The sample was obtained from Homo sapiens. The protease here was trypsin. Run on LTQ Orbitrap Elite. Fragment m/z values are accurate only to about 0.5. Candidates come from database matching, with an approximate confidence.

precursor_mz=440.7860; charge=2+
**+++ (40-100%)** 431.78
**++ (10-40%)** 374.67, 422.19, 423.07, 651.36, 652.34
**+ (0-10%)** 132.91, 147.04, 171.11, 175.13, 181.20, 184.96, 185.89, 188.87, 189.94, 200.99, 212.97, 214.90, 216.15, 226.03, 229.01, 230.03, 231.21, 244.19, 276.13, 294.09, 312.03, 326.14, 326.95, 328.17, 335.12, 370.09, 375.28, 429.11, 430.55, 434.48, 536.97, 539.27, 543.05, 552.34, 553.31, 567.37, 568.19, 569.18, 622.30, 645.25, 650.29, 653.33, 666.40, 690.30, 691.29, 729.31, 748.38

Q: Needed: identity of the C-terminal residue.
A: Residue: arginine (R).

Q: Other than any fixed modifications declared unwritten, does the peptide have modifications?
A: Yes. Present: a SILAC label on K1 and a heavy SILAC label on R7.

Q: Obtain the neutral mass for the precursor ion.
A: 879.557 Da, where the mass equals 2 times (m/z − 1.00728).

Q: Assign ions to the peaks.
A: y1 (181.20), y5 (651.36), y6 (748.38), y6^2 (374.67), precursor-H2O^2 (431.78)

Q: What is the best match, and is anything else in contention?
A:
- K[+4.0251]PPPYLR[+6.0201] (high)

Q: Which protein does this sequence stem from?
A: Ubiquitin/ISG15-conjugating enzyme E2 L6 (UBE2L6, O14933), residues 17 to 23.